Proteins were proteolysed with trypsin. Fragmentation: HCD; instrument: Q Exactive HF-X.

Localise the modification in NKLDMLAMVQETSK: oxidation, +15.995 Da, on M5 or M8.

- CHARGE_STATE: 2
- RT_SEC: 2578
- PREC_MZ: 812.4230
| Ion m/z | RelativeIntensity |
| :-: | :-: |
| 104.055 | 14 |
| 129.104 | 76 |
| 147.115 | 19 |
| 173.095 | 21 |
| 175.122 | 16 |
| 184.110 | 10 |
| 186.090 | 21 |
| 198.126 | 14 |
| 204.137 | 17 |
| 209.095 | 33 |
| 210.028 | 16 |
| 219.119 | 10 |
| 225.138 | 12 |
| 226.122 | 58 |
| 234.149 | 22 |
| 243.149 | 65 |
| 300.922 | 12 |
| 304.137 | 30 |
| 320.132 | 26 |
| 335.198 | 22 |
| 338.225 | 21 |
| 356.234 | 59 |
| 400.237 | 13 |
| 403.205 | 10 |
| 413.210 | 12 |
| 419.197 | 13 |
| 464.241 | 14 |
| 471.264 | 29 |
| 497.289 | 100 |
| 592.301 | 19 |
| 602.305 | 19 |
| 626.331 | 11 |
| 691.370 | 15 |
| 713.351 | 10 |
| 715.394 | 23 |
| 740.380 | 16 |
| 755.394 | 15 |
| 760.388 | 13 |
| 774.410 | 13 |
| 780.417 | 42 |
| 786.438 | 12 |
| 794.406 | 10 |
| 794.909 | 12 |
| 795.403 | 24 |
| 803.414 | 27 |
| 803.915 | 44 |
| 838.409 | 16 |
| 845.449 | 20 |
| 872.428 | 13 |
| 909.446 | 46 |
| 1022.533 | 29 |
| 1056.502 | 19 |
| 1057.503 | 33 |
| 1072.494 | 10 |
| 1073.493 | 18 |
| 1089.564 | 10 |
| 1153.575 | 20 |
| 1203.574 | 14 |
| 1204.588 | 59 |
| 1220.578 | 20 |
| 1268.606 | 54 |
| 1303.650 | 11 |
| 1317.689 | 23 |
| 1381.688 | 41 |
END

Ion evidence (b6 at 715.394, y8 at 909.446 and y9 at 1022.533) fits M8, not M5. The residue carrying it is M8: NKLDMLAM(ox)VQETSK.

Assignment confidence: confident
Fragment assignments:
104.055 → M immonium
129.104 → y1-H2O
147.115 → y1
225.138 → b2-H2O
226.122 → b2-NH3
234.149 → y2
243.149 → b2
335.198 → y3
338.225 → b3-H2O
356.234 → b3
464.241 → y4
471.264 → b4
592.301 → y5
602.305 → b5
691.370 → y6
715.394 → b6
755.394 → y13(2+)
774.410 → y7-CH4SO
780.417 → parent-CH4SO(2+)
803.414 → parent-H2O(2+)
803.915 → parent-NH3(2+)
838.409 → y7
845.449 → y8-CH4SO
909.446 → y8
1022.533 → y9
1153.575 → y10
1268.606 → y11
1317.689 → y12-CH4SO
1381.688 → y12
Looks chimeric with: TAM(ox)VFGQMNEPPGAR (2+), giving b2 173.095, y1 175.122, b3 320.132, y4 400.237, y5 497.289, y6 626.331, y7 740.380, y10 1056.502, y11 1203.574